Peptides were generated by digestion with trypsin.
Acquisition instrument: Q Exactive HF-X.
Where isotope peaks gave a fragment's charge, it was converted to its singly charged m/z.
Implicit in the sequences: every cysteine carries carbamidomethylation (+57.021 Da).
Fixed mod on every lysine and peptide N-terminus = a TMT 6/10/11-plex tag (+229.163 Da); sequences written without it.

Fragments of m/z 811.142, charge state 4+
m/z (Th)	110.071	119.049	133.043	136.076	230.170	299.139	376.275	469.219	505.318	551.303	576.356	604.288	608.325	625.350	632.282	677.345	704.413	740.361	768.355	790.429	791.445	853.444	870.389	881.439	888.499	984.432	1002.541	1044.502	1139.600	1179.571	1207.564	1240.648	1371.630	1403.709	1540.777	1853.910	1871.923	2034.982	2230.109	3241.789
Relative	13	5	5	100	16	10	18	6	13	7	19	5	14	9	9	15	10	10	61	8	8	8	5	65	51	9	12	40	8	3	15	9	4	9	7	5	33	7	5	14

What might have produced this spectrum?
YSAGCIYYYPSFHYTHNPSQAEK (high, 99%)

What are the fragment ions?
376.275,y1
505.318,y2
576.356,y3
704.413,y4
791.445,y5
888.499,y6
1002.541,y7
1139.600,y8
1240.648,y9
1403.709,y10
1540.777,y11
1871.923,y14
2034.982,y15
551.303,b3
608.325,b4
768.355,b5
881.439,b6
1044.502,b7
1207.564,b8
1853.910,y14-H2O
740.361,a5
853.444,a6
1179.571,a8
469.219,int(PSFH)
632.282,int(PSFHY)
110.071,immonium H
133.043,immonium C(cam)
136.076,immonium Y
230.170,tag ion